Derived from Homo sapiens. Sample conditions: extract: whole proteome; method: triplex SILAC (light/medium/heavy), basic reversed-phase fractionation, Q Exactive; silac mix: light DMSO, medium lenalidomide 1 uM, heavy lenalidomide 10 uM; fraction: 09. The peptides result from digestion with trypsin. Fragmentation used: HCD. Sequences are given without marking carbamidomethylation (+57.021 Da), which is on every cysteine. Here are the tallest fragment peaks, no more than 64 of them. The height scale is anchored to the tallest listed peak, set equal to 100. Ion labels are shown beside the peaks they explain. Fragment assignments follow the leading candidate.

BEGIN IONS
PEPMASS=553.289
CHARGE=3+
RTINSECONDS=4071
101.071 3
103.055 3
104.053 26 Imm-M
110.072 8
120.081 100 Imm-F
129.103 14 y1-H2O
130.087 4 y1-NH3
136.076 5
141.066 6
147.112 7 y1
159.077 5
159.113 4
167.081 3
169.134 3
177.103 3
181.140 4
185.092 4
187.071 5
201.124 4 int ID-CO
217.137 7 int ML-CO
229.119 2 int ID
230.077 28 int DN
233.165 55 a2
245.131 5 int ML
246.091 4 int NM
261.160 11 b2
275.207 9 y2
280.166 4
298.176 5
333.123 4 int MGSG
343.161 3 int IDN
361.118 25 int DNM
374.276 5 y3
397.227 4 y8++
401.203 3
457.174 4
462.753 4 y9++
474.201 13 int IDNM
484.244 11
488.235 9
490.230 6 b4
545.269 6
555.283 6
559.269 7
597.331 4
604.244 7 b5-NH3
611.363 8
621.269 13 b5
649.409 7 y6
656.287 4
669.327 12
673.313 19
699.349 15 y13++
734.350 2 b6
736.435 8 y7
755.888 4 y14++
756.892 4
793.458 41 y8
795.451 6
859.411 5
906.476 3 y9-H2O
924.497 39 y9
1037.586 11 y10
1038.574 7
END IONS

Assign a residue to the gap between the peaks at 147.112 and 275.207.
The step is 128.095; lysine (K) has residue mass 128.095 and matches it.

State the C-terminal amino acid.
K = lysine.

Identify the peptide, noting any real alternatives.
FIDNMLMGSGAFVKK
Reliability: 99%
Also possible: none in contention

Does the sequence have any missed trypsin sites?
The sequence shows 1: after K14.

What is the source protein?
Endoribonuclease Dicer (DICER1, Q9UPY3), residues 1452 to 1466.